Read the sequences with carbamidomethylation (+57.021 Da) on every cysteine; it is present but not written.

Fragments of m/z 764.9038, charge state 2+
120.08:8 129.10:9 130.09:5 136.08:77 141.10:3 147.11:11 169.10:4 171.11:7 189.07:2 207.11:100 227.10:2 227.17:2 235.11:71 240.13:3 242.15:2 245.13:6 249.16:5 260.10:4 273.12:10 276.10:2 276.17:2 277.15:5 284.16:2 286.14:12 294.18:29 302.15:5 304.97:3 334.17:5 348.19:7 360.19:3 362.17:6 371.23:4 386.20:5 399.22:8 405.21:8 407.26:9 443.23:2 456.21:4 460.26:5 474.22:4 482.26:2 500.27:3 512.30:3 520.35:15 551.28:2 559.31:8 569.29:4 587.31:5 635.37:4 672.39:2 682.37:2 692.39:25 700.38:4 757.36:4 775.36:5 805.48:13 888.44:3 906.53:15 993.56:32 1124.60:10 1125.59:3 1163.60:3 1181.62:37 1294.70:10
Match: AYLGMSTLGDLIFK
Posterior probability: 99%
Modifications: none; Elemental formula: C71H113N15O20S; Monoisotopic mass: 1527.8007 Da; Precursor error: -5.0 ppm; Cleavages seen: 12 of 13; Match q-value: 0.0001; Observed mass: 1527.793 Da; Order taken from the database: A1-Y2
Fragment ions:
120.08 8 imm F
129.10 9 y_1-H2O
130.09 5 y_1-NH3
136.08 77 imm Y
141.10 3 n/a
147.11 11 y_1
169.10 4 n/a
171.11 7 internal LG
189.07 2 internal GM
207.11 100 a_2
227.10 2 n/a
227.17 2 internal LI
235.11 71 b_2
240.13 3 n/a
242.15 2 n/a
245.13 6 n/a
249.16 5 n/a
260.10 4 n/a
273.12 10 n/a
276.10 2 internal GMS
276.17 2 y_2-H2O
277.15 5 y_2-NH3
284.16 2 n/a
286.14 12 internal LGD
294.18 29 y_2
302.15 5 internal LGM
304.97 3 n/a
334.17 5 internal YLG
348.19 7 b_3
360.19 3 n/a
362.17 6 n/a
371.23 4 n/a
386.20 5 n/a
399.22 8 internal LGDL
405.21 8 b_4
407.26 9 y_3
443.23 2 n/a
456.21 4 n/a
460.26 5 n/a
474.22 4 n/a
482.26 2 n/a
500.27 3 n/a
512.30 3 n/a
520.35 15 y_4
551.28 2 n/a
559.31 8 n/a
569.29 4 n/a
587.31 5 n/a
635.37 4 y_5
672.39 2 n/a
682.37 2 n/a
692.39 25 y_6
700.38 4 n/a
757.36 4 n/a
775.36 5 n/a
805.48 13 y_7
888.44 3 n/a
906.53 15 y_8
993.56 32 y_9
1124.60 10 y_10
1125.59 3 n/a
1163.60 3 y_11-H2O
1181.62 37 y_11
1294.70 10 y_12

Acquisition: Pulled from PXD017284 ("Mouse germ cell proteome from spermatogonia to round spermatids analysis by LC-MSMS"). Organism: Mus musculus. Conditions of this sample: material: male germ cells; fraction: fraction 5. Enzyme used for proteolysis: trypsin. The instrument in this experiment was Q Exactive HF; ions were fragmented by HCD.